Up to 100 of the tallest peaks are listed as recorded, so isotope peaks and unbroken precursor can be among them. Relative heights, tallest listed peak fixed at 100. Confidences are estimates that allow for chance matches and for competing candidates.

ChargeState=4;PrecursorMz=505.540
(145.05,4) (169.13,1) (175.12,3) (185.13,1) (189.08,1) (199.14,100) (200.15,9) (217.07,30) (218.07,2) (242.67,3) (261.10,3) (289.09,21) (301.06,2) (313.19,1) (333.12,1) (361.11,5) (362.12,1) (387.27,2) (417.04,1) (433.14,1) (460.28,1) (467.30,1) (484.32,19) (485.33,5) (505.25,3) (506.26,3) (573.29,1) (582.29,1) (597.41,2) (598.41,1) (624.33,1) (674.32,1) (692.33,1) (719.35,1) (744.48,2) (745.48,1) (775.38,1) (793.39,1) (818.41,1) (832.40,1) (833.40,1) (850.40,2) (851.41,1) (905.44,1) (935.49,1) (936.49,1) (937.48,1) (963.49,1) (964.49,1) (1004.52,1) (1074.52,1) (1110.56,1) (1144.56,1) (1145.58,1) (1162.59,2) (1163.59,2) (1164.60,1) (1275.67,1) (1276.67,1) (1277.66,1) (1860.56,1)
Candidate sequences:
- IAQPGDHVSVTGIFLPVLR (confidence 90%)
Molecular formula: C93H151N25O25 | Bond coverage: 11 of 18 | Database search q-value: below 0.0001 | From protein: DNA replication licensing factor MCM7 (Mcm7, Q61881) | Residues: 264-282 | Order taken from the database: I1-A2, P4-D6, V8-V10, T11-G12, V17-L18
Peak annotations: y1 at 175.12, y3 at 387.27, y4 at 484.32, y4++ at 242.67, y5 at 597.41, y6 at 744.48, b2 at 185.13, b3 at 313.19, b6 at 582.29, b7 at 719.35, b10 at 1004.52, b12 at 1162.59, b13 at 1275.67, y4-NH3 at 467.30, y4 iso1 at 485.33, y5 iso1 at 598.41, y6 iso1 at 745.48, b12 iso1 at 1163.59, b12 iso2 at 1164.60, b13 iso1 at 1276.67, b13 iso2 at 1277.66

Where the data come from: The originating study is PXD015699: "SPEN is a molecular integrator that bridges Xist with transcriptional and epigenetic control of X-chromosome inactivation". The biological material was derived from Mus musculus. Sample details: material: nuclear extract; extract: GFP-trap immunoprecipitate. Cleaved with trypsin. MS/MS on Q Exactive HF-X, fragmentation by HCD.